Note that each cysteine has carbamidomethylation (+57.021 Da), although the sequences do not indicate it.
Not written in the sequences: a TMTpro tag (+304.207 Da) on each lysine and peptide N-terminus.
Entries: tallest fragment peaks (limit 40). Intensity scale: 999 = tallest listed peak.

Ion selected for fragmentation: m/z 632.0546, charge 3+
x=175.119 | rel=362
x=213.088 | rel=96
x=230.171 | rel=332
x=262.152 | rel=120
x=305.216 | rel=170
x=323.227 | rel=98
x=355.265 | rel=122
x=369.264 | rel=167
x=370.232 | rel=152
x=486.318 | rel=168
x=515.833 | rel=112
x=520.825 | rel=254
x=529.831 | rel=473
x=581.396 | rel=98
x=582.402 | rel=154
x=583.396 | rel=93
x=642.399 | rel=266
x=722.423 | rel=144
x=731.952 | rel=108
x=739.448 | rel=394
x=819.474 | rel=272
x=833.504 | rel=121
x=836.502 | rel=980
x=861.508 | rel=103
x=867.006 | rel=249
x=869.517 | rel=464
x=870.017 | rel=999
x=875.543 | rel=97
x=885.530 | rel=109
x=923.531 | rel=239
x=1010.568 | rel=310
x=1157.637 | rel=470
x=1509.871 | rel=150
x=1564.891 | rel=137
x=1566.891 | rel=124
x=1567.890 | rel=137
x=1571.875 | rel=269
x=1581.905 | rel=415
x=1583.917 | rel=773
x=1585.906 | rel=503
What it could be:
* KFSSPPPLAVSR - very strong
Modified residues: only the fixed ones
Share of listed intensity explained: 47%
Bond coverage: 9 of 11
Taxon: Mus musculus
Observed mass: 1893.142 Da
Residues whose order the peaks leave open: P7-L8, A9-V10
Peak annotations: 175.12: y1 | 262.15: y2 | 305.22: tag ion | 369.26: b1²⁺ | 370.23: y7²⁺ | 486.32: b3²⁺ | 520.83: b4-H2O²⁺ | 529.83: b4²⁺ | 642.40: y6 | 722.42: y7-NH3 | 731.95: b8²⁺ | 739.45: y7 | 819.47: y8-NH3 | 836.50: y8 | 923.53: y9 | 1010.57: y10 | 1157.64: y11

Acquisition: The sample comes from Mus musculus. Recorded for this sample: material: medial prefrontal cortex. The sample was digested using trypsin. The instrument was Orbitrap Fusion Lumos.